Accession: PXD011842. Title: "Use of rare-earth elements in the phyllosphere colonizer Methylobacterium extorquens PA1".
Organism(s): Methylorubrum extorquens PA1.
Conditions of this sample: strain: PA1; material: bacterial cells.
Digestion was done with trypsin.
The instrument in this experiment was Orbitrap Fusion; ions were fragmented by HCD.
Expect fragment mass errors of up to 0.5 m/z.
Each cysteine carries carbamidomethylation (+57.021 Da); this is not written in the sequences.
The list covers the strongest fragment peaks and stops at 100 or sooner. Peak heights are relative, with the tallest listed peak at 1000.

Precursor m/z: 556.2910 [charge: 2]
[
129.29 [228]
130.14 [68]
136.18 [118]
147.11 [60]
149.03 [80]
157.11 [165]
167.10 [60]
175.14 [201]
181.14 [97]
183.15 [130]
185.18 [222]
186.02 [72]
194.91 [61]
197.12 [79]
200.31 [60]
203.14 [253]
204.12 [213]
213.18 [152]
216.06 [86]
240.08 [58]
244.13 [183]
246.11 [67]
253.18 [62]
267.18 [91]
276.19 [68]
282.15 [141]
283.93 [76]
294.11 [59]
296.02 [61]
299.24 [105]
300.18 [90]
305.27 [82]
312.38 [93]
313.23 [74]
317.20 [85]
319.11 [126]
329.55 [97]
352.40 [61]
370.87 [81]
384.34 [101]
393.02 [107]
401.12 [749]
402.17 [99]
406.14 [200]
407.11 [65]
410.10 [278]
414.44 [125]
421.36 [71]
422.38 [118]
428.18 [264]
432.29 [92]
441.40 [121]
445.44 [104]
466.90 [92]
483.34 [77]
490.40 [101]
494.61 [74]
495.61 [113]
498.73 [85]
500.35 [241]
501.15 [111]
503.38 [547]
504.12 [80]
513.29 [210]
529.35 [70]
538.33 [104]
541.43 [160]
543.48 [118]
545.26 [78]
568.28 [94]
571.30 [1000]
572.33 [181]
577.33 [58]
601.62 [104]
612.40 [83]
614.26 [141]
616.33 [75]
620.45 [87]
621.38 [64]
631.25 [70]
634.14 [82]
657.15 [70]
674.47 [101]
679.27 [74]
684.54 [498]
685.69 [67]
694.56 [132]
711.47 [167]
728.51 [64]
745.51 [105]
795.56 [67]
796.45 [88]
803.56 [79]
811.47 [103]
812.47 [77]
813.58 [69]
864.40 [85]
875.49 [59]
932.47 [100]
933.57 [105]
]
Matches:
1. DPSQIAVPER (99%)
Modifications: none; Monoisotopic mass: 1110.5669 Da; Error: +0.5 ppm; Explained intensity: 37%; Residues whose order the peaks leave open: D1-P2, S3-Q4, P8-E9
Peak annotations: 157.11 = y1-H2O, 175.14 = y1, 185.18 = a2, 213.18 = b2, 282.15 = b3-H2O, 401.12 = y3, 402.17 = y3 13C, 410.10 = b4-H2O, 428.18 = b4, 483.34 = y4-NH3, 500.35 = y4, 541.43 = b5, 571.30 = y5, 572.33 = y5 13C, 612.40 = b6, 684.54 = y6, 685.69 = y6 13C, 711.47 = b7, 795.56 = y7-NH3